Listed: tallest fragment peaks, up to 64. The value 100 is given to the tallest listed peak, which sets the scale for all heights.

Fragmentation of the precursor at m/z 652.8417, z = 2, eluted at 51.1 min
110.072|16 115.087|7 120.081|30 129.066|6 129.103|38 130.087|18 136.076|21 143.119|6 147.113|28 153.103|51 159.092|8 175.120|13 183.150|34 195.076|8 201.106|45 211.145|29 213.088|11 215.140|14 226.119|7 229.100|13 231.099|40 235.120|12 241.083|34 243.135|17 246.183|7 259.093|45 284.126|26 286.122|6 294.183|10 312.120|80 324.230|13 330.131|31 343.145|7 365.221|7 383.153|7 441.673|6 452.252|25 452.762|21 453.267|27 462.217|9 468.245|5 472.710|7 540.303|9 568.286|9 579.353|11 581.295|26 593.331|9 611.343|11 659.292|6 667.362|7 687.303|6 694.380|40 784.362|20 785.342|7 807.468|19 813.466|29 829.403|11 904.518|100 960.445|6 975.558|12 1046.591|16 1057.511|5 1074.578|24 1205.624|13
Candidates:
1) EEAAPLIESAFK, 99%
Elemental formula: C59H93N13O20
Calculated mass: 1303.6660 Da
Explained intensity: 61%
Bond coverage: 10 of 11
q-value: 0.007
Observed mass: 1303.669 Da
Order not shown by the fragments: none
Peaks accounted for:
m/z 904.518: y8
m/z 312.120: b3-18
m/z 259.093: b2
m/z 694.380: y6
m/z 231.099: a2
m/z 129.103: y1-18
m/z 241.083: b2-18
m/z 183.150: int PL-28
m/z 330.131: b3
m/z 120.081: Imm-F
m/z 211.145: int PL
m/z 147.113: y1
m/z 581.295: y5
m/z 452.252: y4
m/z 452.762: y8(2+)
m/z 807.468: y7
m/z 130.087: y1-17
m/z 243.135: int IE
m/z 1046.591: y10
m/z 215.140: int IE-28
m/z 324.230: int PLI
m/z 975.558: y9
m/z 611.343: int PLIESA
m/z 294.183: y2
m/z 540.303: int PLIES
m/z 383.153: b4-18
m/z 365.221: y3

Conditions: The protein sample was treated with trypsin for digestion. Fragmented using HCD.